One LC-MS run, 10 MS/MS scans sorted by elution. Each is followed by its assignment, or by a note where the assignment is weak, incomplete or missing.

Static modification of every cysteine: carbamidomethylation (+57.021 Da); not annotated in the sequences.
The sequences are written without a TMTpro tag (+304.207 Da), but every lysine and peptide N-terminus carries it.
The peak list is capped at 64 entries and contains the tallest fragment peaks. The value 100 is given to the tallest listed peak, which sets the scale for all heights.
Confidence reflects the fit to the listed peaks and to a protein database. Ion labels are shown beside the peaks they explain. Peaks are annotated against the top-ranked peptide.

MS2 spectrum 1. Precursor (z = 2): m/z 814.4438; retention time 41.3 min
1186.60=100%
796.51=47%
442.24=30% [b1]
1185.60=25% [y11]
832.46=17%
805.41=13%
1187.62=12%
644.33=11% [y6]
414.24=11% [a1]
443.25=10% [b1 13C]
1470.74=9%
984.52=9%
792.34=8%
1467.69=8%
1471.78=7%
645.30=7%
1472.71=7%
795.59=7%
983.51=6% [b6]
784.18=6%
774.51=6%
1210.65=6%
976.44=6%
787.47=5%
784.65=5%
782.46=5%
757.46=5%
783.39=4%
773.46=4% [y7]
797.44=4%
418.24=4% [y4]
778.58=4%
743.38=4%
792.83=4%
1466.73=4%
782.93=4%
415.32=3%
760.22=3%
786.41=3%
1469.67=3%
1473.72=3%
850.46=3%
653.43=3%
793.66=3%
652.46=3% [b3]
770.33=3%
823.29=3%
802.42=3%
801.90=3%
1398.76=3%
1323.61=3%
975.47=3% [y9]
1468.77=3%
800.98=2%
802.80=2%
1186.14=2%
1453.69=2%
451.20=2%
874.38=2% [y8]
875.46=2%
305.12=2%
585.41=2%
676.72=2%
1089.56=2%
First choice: HPLTTEPEAATR via the M+1 peak
Confidence: secure
Other contenders: none in contention
Modified residues: only the fixed ones
Share of listed intensity explained: 22%
Backbone bonds with an ion: 6 of 11
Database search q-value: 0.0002
From protein: ATP synthase gamma chain (atpG, A0A291QG19)

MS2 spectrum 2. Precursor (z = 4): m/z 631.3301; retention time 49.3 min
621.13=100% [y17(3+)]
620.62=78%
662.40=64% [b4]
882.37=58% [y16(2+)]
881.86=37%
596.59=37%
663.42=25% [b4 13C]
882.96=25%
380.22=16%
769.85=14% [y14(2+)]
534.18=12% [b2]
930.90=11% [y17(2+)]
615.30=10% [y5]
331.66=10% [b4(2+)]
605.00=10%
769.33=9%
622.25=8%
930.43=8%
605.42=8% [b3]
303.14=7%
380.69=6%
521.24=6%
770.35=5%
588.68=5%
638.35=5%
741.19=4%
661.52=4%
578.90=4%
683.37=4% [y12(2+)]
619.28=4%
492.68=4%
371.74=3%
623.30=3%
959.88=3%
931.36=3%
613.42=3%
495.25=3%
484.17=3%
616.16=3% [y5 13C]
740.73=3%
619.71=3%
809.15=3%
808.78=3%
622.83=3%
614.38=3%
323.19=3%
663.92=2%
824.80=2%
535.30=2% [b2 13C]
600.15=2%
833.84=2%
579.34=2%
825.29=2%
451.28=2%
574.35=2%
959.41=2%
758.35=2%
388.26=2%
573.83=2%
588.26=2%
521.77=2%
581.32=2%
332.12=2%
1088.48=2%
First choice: TQAGPPQGDIPARPTDPEVDR via the M+1 peak
Confidence: probable
Other contenders: none in contention
Modified residues: only the fixed ones
Share of listed intensity explained: 47%
Backbone bonds with an ion: 7 of 20
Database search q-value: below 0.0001
From protein: Dihydrofolate synthase/folylpolyglutamate synthase (KY5_2728c, A0A291Q898)

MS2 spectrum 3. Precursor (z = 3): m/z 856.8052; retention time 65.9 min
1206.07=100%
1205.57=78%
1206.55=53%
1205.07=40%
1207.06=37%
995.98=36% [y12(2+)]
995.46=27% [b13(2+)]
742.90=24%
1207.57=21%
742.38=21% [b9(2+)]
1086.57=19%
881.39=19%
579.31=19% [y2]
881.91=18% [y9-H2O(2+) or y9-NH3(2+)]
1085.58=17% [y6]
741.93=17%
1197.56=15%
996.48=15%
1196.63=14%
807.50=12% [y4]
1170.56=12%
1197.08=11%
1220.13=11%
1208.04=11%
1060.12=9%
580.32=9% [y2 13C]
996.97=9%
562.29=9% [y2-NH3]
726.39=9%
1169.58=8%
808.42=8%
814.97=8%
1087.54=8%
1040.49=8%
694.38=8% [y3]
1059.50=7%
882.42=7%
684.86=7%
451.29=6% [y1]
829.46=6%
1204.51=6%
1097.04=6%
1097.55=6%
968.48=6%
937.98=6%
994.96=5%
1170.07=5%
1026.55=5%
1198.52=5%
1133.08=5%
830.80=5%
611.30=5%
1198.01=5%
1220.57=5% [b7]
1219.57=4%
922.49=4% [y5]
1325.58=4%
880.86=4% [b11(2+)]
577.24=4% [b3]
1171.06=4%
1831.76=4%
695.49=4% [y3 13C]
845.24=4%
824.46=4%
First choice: ANSGPGKFDYDLDQK via the M+1 peak
Confidence: favoured
Other contenders: AN[+0.9840]SGPGKFDYDLDQK, outside chance
From protein: VCBS repeat-containing protein (KY5_8032c, A0A291QMH7)

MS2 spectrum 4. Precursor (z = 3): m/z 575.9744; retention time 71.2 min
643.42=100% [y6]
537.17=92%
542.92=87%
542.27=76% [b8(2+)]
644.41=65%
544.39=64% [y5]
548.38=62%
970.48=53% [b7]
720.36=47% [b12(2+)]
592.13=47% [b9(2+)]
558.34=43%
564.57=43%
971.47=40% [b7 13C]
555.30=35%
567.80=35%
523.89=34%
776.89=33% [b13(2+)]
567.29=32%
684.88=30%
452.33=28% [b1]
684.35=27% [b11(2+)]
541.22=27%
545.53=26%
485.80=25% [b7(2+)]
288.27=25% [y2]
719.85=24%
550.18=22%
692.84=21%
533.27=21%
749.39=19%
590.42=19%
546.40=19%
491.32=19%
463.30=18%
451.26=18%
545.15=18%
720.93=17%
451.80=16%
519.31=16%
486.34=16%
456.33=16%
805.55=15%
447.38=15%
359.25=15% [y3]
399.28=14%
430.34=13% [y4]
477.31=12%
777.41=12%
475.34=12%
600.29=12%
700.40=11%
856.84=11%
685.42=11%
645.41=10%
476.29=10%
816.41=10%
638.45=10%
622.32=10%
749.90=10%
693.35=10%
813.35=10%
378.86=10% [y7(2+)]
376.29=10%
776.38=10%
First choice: FSGSDGDIVNAAIR
Confidence: probable
Other contenders: none in contention
Modified residues: only the fixed ones
Share of listed intensity explained: 35%
Backbone bonds with an ion: 8 of 13
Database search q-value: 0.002
From protein: Tricorn protease homolog (KY5_2665c, A0A291Q885)

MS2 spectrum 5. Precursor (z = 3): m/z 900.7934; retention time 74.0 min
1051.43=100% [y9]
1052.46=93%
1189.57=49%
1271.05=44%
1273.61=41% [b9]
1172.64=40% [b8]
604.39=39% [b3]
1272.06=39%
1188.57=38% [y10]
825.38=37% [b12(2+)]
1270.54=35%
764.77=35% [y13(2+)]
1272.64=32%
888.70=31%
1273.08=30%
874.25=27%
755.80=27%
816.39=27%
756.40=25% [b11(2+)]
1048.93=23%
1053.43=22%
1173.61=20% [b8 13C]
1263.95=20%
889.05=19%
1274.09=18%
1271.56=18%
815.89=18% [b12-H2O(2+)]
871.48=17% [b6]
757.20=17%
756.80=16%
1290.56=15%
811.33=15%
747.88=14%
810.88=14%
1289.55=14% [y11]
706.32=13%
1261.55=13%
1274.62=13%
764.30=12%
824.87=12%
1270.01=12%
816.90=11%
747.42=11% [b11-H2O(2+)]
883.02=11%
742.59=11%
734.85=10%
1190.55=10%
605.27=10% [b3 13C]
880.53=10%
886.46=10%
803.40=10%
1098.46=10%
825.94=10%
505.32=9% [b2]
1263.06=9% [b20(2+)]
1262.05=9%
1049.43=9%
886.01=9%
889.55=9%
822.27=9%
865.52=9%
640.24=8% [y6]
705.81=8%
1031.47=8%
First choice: TVVPGLWDTHTHPWQSTYGGR via the M+1 peak
Confidence: secure
Other contenders: none in contention
Modified residues: only the fixed ones
Share of listed intensity explained: 35%
Backbone bonds with an ion: 10 of 20
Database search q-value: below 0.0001
From protein: TolB protein (KY5_0227c, A0A291Q171)

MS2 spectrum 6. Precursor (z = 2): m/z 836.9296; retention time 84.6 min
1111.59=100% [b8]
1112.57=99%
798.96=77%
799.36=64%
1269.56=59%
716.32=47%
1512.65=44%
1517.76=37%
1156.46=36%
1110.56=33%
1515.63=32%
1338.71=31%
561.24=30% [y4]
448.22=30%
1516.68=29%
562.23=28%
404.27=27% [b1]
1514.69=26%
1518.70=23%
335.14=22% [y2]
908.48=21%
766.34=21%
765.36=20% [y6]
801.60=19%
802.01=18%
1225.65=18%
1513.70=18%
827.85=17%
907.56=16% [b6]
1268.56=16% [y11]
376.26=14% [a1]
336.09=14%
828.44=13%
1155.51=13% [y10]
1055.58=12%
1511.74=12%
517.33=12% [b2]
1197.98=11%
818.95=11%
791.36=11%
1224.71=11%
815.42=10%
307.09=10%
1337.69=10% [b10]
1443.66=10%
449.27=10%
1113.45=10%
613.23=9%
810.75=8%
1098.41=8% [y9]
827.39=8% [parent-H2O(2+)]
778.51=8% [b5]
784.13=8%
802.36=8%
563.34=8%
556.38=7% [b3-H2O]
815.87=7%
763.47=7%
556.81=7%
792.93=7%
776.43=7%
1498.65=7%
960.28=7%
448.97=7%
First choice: VLGGFEFGPECR via the M+1 peak
Confidence: secure
Other contenders: none in contention
Modified residues: only the fixed ones
Share of listed intensity explained: 23%
Backbone bonds with an ion: 7 of 11
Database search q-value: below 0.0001
From protein: eCIS core domain-containing protein (KY5_0785, A0A291Q2Q6)

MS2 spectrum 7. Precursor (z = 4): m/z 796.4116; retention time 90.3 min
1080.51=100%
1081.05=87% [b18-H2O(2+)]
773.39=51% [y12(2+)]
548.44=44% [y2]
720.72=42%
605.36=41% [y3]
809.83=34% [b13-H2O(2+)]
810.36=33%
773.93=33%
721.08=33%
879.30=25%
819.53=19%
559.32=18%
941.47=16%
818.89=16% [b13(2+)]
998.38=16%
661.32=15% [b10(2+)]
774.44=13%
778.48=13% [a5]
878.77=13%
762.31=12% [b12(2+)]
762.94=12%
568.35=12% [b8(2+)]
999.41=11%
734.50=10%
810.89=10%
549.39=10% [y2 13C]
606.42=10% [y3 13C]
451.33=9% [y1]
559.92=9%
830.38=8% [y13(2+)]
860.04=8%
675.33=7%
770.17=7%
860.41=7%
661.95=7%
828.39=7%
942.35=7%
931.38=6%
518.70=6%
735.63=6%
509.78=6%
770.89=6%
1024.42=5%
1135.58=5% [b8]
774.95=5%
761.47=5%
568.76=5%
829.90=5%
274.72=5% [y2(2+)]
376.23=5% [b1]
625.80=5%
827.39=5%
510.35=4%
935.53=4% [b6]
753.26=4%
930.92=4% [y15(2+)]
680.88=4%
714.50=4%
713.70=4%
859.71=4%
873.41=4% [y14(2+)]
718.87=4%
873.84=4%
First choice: APADFETVDADSIPANMEGLDIGPK via the M+1 peak
Confidence: probable
Other contenders: none in contention
Modified residues: only the fixed ones
Share of listed intensity explained: 41%
Backbone bonds with an ion: 10 of 24
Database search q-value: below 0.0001
From protein: Phosphoglycerate kinase (pgk, A0A291Q5S5)

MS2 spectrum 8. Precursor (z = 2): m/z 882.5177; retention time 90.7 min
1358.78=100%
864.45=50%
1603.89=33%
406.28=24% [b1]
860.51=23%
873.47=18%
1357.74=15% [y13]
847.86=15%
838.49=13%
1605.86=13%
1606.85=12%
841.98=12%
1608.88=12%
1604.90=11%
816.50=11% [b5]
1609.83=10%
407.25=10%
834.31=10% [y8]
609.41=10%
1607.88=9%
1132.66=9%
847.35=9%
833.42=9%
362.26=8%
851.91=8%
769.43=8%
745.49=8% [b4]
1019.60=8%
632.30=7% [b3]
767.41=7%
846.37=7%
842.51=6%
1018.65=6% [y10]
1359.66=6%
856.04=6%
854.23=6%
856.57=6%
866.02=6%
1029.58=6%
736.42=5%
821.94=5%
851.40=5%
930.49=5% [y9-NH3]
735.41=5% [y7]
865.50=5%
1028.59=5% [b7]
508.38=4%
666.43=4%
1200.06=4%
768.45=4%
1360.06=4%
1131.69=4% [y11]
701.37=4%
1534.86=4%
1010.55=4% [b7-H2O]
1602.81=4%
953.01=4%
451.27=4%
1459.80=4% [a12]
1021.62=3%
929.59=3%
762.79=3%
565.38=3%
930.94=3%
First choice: TPEIAIVSTLTGTR via the M+1 peak
Confidence: favoured
Other contenders: none in contention

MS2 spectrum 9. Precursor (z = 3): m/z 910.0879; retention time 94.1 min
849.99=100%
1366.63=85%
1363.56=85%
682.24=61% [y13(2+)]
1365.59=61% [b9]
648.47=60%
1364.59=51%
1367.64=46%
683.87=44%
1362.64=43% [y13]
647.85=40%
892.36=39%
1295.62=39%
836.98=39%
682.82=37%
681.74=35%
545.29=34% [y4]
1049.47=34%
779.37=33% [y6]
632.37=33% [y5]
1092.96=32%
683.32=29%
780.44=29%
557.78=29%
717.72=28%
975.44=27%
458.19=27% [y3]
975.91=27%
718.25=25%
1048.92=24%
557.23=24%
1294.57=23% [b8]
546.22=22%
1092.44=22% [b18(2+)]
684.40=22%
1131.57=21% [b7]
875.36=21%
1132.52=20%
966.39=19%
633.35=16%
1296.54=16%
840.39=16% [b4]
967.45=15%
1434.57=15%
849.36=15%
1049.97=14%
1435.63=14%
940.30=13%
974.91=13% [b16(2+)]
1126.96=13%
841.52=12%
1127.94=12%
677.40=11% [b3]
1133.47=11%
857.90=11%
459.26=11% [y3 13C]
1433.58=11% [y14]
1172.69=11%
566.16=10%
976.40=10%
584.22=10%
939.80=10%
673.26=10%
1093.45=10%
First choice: ADWYGSFYAPDGGDAAFSSPWR via the M+1 peak
Confidence: secure
Other contenders: none in contention
Modified residues: only the fixed ones
Share of listed intensity explained: 24%
Backbone bonds with an ion: 9 of 21
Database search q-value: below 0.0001
From protein: Oxidoreductase (KY5_0336, A0A291Q1J1)

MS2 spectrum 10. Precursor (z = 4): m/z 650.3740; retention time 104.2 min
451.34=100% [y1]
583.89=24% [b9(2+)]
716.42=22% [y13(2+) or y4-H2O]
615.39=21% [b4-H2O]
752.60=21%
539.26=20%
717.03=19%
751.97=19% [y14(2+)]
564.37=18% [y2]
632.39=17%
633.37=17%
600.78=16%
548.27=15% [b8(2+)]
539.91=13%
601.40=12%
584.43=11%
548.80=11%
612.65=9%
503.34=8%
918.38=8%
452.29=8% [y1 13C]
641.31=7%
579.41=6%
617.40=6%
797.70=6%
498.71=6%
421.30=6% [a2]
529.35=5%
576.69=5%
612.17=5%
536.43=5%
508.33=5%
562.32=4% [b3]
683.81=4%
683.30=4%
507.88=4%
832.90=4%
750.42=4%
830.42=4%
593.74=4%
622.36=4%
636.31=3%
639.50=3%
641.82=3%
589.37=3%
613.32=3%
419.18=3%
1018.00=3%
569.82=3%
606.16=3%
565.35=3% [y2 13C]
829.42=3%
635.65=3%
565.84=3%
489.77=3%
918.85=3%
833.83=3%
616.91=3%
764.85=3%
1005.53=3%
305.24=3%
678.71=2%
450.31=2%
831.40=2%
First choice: SGLAFDTVAGAADALGAAGLIK via the M+1 peak
Confidence: probable
Other contenders: none in contention
Modified residues: only the fixed ones
Share of listed intensity explained: 42%
Backbone bonds with an ion: 5 of 21
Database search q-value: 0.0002
From protein: Protein containing aminopeptidase domain (KY5_0152c, A0A291Q0F9)

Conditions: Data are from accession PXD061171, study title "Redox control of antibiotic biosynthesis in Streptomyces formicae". Species: Streptomyces formicae. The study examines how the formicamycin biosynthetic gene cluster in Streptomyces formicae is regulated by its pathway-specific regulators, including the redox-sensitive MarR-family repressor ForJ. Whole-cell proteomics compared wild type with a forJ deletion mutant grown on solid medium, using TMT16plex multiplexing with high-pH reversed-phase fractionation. Sample conditions: material: whole-cell biomass; medium: SFM agar; time: 5 days growth. The protease used was trypsin. Recorded with CID fragmentation (instrument: Orbitrap Eclipse). Expect fragment mass errors of up to 0.5 m/z.